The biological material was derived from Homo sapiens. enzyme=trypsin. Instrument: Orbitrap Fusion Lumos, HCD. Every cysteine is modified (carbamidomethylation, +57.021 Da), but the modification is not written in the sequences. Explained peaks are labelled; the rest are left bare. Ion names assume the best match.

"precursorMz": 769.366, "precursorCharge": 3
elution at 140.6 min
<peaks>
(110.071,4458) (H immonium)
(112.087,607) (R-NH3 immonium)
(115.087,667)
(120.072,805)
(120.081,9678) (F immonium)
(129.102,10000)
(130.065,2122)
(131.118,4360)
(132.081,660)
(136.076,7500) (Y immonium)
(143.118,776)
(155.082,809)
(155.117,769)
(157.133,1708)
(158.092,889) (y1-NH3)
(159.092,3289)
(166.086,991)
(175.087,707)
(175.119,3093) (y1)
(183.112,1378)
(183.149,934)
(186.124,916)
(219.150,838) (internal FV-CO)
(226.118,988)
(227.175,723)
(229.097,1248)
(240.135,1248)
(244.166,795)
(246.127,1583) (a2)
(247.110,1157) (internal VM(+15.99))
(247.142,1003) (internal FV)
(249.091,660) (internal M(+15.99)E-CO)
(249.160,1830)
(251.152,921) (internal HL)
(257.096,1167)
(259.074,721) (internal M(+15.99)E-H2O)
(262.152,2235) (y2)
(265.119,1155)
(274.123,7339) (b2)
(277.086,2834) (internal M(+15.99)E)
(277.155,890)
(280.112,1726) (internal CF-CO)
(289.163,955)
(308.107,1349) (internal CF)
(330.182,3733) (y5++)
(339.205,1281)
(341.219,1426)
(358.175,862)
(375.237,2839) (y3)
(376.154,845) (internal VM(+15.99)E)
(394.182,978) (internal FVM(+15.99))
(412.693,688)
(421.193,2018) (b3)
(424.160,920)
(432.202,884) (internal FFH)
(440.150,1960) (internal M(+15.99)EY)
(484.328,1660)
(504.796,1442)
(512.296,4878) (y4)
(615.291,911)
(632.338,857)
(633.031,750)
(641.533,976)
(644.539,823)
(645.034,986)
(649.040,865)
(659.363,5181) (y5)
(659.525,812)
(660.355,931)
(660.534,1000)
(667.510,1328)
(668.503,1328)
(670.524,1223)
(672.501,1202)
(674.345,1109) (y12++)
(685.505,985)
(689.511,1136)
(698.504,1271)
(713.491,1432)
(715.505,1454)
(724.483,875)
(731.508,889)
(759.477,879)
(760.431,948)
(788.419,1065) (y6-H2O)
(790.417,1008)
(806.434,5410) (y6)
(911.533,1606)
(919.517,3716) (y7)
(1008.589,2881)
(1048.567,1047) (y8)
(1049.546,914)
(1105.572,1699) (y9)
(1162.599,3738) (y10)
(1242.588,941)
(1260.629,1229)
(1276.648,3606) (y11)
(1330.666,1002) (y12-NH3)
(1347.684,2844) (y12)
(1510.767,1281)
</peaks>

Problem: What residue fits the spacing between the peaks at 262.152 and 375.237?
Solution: A residue mass of 113.084, that of leucine or isoleucine (L/I), matches the observed gap of 113.085.

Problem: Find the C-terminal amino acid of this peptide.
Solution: It is arginine (R).

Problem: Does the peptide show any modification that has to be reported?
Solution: The answer is yes: oxidation on M5.

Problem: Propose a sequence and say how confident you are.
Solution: LCFVM(+15.99)EYANGGELFFHLSR (prob. 99%)